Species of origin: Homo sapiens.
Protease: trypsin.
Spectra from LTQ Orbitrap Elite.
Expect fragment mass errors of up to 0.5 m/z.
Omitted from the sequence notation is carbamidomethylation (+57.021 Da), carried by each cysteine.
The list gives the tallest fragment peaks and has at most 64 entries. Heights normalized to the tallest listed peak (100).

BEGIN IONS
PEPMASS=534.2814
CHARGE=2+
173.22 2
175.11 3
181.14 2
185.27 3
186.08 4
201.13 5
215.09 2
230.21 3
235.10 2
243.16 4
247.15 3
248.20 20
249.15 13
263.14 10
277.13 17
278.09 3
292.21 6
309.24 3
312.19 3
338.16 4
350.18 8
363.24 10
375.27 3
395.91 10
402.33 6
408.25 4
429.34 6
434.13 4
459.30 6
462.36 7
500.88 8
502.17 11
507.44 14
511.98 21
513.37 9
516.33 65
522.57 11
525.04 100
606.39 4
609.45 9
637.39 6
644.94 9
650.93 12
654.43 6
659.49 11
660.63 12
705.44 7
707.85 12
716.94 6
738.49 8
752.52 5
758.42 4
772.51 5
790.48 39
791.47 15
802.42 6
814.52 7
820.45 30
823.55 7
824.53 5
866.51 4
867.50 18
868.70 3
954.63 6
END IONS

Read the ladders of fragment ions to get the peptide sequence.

For the precursor at m/z 534.2814 in charge state 2+, the neutral mass is 1066.548 Da.

y series, C-terminal residue first, counted from water plus a proton (19.018):
y2 248.20: +229.18 = a gap consistent with D + N, or K/Q + T
y3 363.24: +115.04 = D
y4 462.36: +99.12 = V
y5 609.45: +147.09 = F
y6 738.49: +129.04 = E
y7 867.50: +129.01 = E
y8 954.63: +87.13 = S
MH+ minus the last y ion: 112.93 = L/I

Stepping through the b ions from the N-terminus, beginning from a proton (1.007):
b2 201.13: +200.12 = a gap consistent with A + E, or L/I + S, or T + V
b4 459.30: +258.17 = maybe E + E
b5 606.39: +147.09 = F
b6 705.44: +99.05 = V
b7 820.45: +115.01 = D
From the last b ion up to MH+ less water: 229.09 = a gap consistent with D + N, or K/Q + T

These steps get as far as LSEEFVD[229.18 Da], leaving the gaps open. Mass does not tell L from I, so L stands for either.

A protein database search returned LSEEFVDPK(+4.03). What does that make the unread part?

229.18 = PK(+4.03) (calculated 229.173)
Its calculated mass is 1066.548 Da, and the precursor gives 1066.548.

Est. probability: 99%
Annotated peaks: 525.04 is p-H2O^2+; 820.45 is b7; 248.20 is y2; 867.50 is y7; 363.24 is y3; 609.45 is y5; 738.49 is y6; 705.44 is b6; 462.36 is y4; 954.63 is y8; 459.30 is b4; 802.42 is b7-H2O; 201.13 is b2; 606.39 is b5; 312.19 is b3-H2O; 230.21 is y2-H2O; 868.70 is y7 M+1; 173.22 is a2